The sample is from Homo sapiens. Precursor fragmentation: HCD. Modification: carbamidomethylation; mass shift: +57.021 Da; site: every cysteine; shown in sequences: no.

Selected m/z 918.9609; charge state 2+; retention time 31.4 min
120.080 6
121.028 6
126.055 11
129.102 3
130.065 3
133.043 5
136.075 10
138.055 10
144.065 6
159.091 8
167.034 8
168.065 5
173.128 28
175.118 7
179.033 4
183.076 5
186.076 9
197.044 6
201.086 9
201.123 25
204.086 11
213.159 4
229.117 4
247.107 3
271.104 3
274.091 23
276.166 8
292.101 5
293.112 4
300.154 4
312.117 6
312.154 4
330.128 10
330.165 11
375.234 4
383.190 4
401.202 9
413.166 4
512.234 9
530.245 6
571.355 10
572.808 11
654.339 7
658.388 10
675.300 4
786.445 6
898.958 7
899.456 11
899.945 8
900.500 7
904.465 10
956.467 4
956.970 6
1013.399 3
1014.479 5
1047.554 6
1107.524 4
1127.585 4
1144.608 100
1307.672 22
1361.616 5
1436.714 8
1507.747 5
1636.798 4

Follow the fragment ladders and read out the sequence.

The precursor appears at m/z 918.9609 with charge 2+; its neutral mass is 1835.907 Da.

Stepping through the y ions from the C-terminus, beginning from water plus a proton (19.018):
y1 175.118: +156.100 = R
y2 276.166: +101.048 = T
y3 375.234: +99.068 = V
y5 571.355: +196.121 = a gap that could be P + V
y6 658.388: +87.033 = S
y7 786.445: +128.057 = Q
y9 1047.554: +261.109 = a gap that could be F + N
y10 1144.608: +97.054 = P
y11 1307.672: +163.064 = Y
y12 1436.714: +129.042 = E
y13 1507.747: +71.033 = A
y14 1636.798: +129.051 = E
Between the last y ion and the whole peptide (MH+): 200.12 = a gap that could be L/I + S, or T + V

b ladder, starting at 1.007 for a proton, read from the N-terminus:
b2 201.123: +200.116 = a gap that could be L/I + S, or T + V
b3 330.165: +129.042 = E
b4 401.202: +71.037 = A
b5 530.245: +129.043 = E

These singly charged ions give only part of the sequence: [200.116 Da]EAEYP[261.109 Da]QS[196.121 Da]VTR.

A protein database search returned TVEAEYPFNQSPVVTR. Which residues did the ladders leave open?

- TV: calculated 200.116, observed 200.116
- FN: calculated 261.111, observed 261.109
- PV: calculated 196.121, observed 196.121
Total: 1835.905 Da calculated, 1835.907 Da from the precursor.

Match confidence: 99%
Peak identities: 175.118 (y1 +R), 276.166 (y2 +T), 375.234 (y3 +V), 571.355 (y5 +PV), 658.388 (y6 +S), 786.445 (y7 +Q), 1047.554 (y9 +FN), 1144.608 (y10 +P), 572.808 (y10^2), 1307.672 (y11 +Y), 654.339 (y11^2), 1436.714 (y12 +E), 1507.747 (y13 +A), 1636.798 (y14 +E), 201.123 (b2 +TV), 330.165 (b3 +E), 401.202 (b4 +A), 530.245 (b5 +E), 1127.585 (y10-17), 312.154 (b3-18), 383.190 (b4-18), 512.234 (b5-18), 675.300 (b6-18), 173.128 (a2), 183.076 (internal EA-18), 201.086 (internal EA), 229.117 (internal VE), 293.112 (internal EY), 300.154 (internal VEA), 312.117 (internal EAE-18), 330.128 (internal EAE), 120.080 (F immonium), 136.075 (Y immonium)